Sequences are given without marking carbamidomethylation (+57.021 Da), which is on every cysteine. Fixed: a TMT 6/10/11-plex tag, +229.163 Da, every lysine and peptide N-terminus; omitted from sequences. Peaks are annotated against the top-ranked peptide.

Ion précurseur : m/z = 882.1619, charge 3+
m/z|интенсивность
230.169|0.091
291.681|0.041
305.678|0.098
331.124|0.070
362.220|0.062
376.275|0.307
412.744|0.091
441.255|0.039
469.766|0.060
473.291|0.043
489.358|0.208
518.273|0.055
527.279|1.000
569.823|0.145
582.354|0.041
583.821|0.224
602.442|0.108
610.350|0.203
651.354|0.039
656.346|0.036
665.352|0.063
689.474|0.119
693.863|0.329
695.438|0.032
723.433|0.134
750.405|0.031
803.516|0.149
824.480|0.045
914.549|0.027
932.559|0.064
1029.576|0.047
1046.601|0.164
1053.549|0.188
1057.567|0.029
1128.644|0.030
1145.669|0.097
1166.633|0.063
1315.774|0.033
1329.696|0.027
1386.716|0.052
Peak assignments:
376.275 → y1 +K
489.358 → y2 +I
602.442 → y3 +L
689.474 → y4 +S
803.516 → y5 +N
932.559 → y6 +E
1046.601 → y7 +N
1145.669 → y8 +V
1315.774 → y10 +GI
473.291 → b3 +VGS
610.350 → b4 +H
305.678 → b4(2+)
723.433 → b5 +I
362.220 → b5(2+)
824.480 → b6 +T
412.744 → b6(2+)
441.255 → b7(2+) +G
469.766 → b8(2+) +G
1053.549 → b9 +D
527.279 → b9(2+)
1166.633 → b10 +I
583.821 → b10(2+)
1329.696 → b11 +Y
665.352 → b11(2+)
1386.716 → b12 +G
693.863 → b12(2+)
750.405 → b13(2+) +I
914.549 → y6-H2O
1029.576 → y7-NH3
1128.644 → y8-NH3
518.273 → b9-H2O(2+)
656.346 → b11-H2O(2+)
582.354 → a4
695.438 → a5
331.124 → internal-ENS
230.169 → whole tag
Proposed peptide: VGSHITGGDIYGIVNENSLIK (99%)
Monoisotopic mass: 2643.4638 Da | From protein: V-type proton ATPase catalytic subunit A (ATP6V1A, A0ABI7XGE4) | Residues: 144-164 | Precursor neutral mass: 2643.464 Da | Order not shown by the fragments: V1-S3

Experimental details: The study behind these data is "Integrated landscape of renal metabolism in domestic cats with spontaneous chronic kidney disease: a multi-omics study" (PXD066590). Sample: Felis catus. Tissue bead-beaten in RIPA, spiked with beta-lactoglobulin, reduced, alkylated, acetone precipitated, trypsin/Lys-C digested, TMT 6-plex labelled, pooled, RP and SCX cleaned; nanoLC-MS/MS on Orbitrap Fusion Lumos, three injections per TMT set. Sample details: material: kidney cortex. Digestion was done with trypsin. Spectrometer: Orbitrap Fusion Lumos.